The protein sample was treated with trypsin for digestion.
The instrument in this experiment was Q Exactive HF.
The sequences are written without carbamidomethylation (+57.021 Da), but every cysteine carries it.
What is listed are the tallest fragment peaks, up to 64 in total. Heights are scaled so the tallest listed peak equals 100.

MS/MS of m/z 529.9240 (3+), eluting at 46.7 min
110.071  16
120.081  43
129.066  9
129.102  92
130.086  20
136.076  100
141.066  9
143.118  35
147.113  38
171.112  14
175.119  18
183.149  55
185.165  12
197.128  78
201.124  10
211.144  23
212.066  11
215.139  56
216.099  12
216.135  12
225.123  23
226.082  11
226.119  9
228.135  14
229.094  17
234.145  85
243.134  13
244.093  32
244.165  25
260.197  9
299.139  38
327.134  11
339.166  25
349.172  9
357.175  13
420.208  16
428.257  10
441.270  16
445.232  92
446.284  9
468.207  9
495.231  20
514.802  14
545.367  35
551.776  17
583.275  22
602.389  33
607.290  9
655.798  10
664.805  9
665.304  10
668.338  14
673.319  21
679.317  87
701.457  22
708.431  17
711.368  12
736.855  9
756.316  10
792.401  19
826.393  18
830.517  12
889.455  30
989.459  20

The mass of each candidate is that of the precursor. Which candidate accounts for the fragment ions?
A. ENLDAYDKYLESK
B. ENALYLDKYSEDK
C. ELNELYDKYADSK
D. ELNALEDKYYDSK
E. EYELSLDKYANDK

C

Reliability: firm, 99%
Peak annotations:
147.113	y1
234.145	y2
349.172	y3
420.208	y4
583.275	y5
711.368	y6
826.393	y7
989.459	y8
495.231	y8^2
551.776	y9^2
673.319	y11^2
243.134	b2
357.175	b3
129.102	y1-H2O
130.086	y1-NH3
216.135	y2-H2O
607.290	y10-H2O^2
664.805	y11-NH3^2
225.123	b2-H2O
339.166	b3-H2O
468.207	b4-H2O
215.139	a2
136.076	Y immonium
665.304	y11-NH3^2 13C